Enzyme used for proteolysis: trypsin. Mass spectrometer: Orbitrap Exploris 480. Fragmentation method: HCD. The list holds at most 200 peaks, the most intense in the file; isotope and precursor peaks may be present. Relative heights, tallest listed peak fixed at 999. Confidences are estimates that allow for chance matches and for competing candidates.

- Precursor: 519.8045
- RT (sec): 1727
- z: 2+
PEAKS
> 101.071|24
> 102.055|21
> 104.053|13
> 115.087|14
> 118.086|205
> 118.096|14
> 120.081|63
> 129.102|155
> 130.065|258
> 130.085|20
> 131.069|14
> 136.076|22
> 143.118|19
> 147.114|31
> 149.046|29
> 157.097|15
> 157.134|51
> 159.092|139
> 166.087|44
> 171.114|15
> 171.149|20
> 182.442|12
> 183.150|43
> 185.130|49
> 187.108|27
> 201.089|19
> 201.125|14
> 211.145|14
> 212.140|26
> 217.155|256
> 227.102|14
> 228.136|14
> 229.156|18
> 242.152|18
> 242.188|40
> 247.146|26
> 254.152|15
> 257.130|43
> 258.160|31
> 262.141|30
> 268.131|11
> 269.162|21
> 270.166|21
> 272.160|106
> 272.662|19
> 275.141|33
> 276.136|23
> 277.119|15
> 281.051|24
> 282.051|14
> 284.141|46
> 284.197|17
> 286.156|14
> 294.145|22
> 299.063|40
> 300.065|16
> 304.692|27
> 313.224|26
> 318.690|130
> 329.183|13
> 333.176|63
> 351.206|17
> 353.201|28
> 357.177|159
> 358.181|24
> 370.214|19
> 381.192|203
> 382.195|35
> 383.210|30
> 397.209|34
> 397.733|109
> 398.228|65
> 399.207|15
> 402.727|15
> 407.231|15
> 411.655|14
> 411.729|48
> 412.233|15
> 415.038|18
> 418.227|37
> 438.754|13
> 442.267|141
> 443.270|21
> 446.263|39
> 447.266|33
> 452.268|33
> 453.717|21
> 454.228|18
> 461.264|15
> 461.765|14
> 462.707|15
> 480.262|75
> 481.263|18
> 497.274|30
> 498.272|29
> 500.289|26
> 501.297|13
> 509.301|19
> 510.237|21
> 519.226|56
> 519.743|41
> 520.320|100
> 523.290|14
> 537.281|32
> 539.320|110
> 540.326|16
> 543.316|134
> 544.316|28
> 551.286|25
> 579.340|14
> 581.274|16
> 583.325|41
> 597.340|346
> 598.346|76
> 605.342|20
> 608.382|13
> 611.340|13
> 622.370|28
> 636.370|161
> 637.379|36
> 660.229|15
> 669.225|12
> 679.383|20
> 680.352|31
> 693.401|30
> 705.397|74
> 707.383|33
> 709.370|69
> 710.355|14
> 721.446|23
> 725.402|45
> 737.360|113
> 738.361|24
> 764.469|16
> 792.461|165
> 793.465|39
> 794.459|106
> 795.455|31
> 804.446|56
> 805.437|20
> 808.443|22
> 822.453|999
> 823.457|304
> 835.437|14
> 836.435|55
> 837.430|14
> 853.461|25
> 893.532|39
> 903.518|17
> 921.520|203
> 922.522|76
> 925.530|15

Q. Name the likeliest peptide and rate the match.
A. {"IKAEPPWVV": "almost certain"}

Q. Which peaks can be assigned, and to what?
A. 102.055 immonium E, 118.086 y1, 159.092 immonium W, 201.089 internal AE, 217.155 y2, 227.102 internal EP, 242.188 b2, 258.160 internal WV-CO, 270.166 b5²⁺, 284.141 internal PW, 286.156 internal WV, 313.224 b3, 318.690 b6²⁺, 329.183 internal KAE, 381.192 internal PPW, 382.195 internal PPW+i, 383.210 internal PWV, 402.727 b7-H2O²⁺, 411.729 b7²⁺, 412.233 b7²⁺+i, 442.267 b4, 443.270 b4+i, 461.264 b8²⁺, 461.765 b8²⁺+i, 480.262 internal PPWV, 481.263 internal PPWV+i, 500.289 y4, 501.297 y4+i, 510.237 internal EPPW, 539.320 b5, 540.326 b5+i, 597.340 y5, 598.346 y5+i, 608.382 a6, 636.370 b6, 637.379 b6+i, 794.459 a7, 804.446 b7-H2O, 822.453 b7, 823.457 b7+i, 893.532 a8, 903.518 b8-H2O, 921.520 b8, 922.522 b8+i

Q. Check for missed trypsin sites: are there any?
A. 1 left uncut: after K2.

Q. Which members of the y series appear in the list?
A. y1, y2, y4 and y5.

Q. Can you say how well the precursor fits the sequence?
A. m/z calculated: 519.8028. Resulting error: +3.3 ppm.

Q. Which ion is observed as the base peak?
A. m/z 822.453 is b7: the first 7 residues (IKAEPPW), charge 1+.